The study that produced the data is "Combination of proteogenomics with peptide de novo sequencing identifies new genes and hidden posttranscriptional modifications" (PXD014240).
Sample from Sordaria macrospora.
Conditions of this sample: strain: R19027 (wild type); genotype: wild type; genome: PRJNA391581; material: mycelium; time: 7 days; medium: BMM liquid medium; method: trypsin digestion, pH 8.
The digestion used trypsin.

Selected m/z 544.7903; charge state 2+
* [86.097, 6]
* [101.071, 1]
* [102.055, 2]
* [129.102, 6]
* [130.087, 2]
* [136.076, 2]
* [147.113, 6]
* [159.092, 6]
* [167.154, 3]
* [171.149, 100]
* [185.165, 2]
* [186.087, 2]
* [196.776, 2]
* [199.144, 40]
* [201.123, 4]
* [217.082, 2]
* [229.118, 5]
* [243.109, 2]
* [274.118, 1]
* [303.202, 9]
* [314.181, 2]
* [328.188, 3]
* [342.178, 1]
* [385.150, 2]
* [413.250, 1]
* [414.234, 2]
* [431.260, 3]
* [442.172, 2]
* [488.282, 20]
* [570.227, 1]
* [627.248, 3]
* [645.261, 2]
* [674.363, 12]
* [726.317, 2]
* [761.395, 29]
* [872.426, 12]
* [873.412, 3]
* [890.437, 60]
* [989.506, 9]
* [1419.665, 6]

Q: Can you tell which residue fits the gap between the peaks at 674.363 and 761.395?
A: Gap: 87.032 | Match: serine (S) | Residue mass: 87.032

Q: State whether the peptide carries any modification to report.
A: None to report.

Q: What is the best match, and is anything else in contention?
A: VVESWGQGVK
How sure: 99%
Competing matches: -

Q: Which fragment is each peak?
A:
immonium Q: 101.071
immonium E: 102.055
y1-18: 129.102
y1-17: 130.087
y1: 147.113
immonium W: 159.092
a2: 171.149
internal GQ: 186.087
b2: 199.144
internal VE-28: 201.123
internal ES: 217.082
internal VE: 229.118
internal GQG: 243.109
internal SW: 274.118
y3: 303.202
b3: 328.188
internal GQGV: 342.178
y4-18: 413.250
y4-17: 414.234
y4: 431.260
y5: 488.282
y6: 674.363
y7: 761.395
y8-18: 872.426
y8-17: 873.412
y8: 890.437
y9: 989.506

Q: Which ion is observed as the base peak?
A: The ion a2 accounts for m/z 171.149: the first 2 residues (VV), charge 1+, minus CO.